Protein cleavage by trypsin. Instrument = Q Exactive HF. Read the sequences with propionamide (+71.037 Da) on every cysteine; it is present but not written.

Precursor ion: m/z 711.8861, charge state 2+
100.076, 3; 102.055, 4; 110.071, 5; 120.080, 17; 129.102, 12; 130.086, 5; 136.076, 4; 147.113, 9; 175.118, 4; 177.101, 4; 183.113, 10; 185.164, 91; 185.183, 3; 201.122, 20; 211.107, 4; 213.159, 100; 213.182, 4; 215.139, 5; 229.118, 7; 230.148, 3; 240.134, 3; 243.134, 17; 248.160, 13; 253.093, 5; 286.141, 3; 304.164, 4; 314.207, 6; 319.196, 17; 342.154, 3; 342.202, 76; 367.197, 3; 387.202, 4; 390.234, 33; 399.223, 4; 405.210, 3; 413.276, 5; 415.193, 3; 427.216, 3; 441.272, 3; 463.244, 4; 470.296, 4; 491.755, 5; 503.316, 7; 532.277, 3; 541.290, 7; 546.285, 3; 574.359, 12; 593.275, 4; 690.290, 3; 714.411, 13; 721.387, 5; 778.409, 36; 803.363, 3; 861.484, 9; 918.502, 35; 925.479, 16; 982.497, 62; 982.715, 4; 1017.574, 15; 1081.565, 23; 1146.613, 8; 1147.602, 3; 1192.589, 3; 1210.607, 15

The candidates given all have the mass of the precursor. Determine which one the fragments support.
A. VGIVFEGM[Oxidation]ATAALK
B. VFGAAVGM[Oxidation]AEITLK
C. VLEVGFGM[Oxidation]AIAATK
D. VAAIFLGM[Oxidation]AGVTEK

C

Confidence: 99%
Annotated peaks:
m/z 213.16: b2
m/z 185.16: a2
m/z 342.20: b3
m/z 982.50: y10
m/z 778.41: y8
m/z 918.50: y10-CH4SO
m/z 390.23: y4
m/z 1081.57: y11
m/z 201.12: int. EV-CO
m/z 243.13: int. LE
m/z 120.08: imm. F
m/z 319.20: y3
m/z 925.48: y9
m/z 1210.61: y12
m/z 1017.57: y11-CH4SO
m/z 248.16: y2
m/z 714.41: y8-CH4SO
m/z 574.36: y6
m/z 129.10: y1-H2O
m/z 861.48: y9-CH4SO
m/z 147.11: y1
m/z 1146.61: y12-CH4SO
m/z 503.32: y5
m/z 229.12: int. EV
m/z 541.29: y11^2
m/z 314.21: a3
m/z 215.14: int. LE-CO
m/z 721.39: y7
m/z 130.09: y1-NH3
m/z 413.28: a4
m/z 491.76: y10^2
m/z 463.24: y9^2
m/z 399.22: int. LEVG
m/z 304.16: int. VGF
m/z 211.11: int. EV-H2O
m/z 102.06: imm. E
m/z 1192.59: y12-H2O
m/z 532.28: y11-H2O^2
m/z 230.15: y2-H2O
m/z 441.27: b4
m/z 286.14: int. EVG